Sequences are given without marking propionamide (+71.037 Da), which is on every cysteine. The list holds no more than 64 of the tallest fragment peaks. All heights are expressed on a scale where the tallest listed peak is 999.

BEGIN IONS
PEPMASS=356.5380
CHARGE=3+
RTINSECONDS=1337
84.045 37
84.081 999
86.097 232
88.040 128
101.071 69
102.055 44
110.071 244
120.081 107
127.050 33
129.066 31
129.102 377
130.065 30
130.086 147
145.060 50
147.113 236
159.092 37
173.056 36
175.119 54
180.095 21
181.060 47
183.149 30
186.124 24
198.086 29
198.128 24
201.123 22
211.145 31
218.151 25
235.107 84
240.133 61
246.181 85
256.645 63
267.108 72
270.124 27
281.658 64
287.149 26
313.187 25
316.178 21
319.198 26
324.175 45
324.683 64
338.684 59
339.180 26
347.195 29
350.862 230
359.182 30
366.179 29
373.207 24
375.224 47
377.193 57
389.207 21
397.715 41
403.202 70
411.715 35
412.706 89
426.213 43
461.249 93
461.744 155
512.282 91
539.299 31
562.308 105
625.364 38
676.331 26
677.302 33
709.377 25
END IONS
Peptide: KQWLHEVK
Assignment confidence: 0.99
Close rivals: -
Precursor error: -0.2 ppm
Share of listed intensity explained: 73%
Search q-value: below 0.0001
Protein: Aspartate aminotransferase, mitochondrial (GOT2, P12344)
Protein positions: 338-345
Species: Bos taurus
Residues whose order the peaks leave open: K1-W3
Matched peaks: {"immonium E-H2O": 84.045, "immonium K-NH3": 84.081, "immonium L/I": 86.097, "immonium Q": 101.071, "immonium E": 102.055, "immonium H": 110.071, "b2-H2O++": 120.081, "y1-H2O": 129.102, "y1-NH3": 130.086, "y1": 147.113, "immonium W": 159.092, "b2-NH3": 240.133, "y2": 246.181, "y4++": 256.645, "internal HE": 267.108, "y5++": 313.187, "b5-NH3++": 338.684, "b5++": 347.195, "precursor-NH3+++": 350.862, "internal HEV": 366.179, "y3": 375.224, "y6-NH3++": 397.715, "b6-NH3++": 403.202, "b6++": 411.715, "b3-NH3": 426.213, "b7++": 461.249, "y7-NH3++": 461.744, "y4": 512.282, "b4-NH3": 539.299, "y5": 625.364}

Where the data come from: The sample analysed here came from Bos taurus. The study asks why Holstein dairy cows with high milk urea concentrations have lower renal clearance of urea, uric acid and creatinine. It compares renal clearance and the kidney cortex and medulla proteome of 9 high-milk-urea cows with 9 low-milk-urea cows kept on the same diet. Sample conditions: strain: German Holstein; material: kidney cortex and medulla; medium: total mixed ration, 15% crude protein. The proteins had been digested by trypsin. Mass spectrometer used: Q Exactive HF.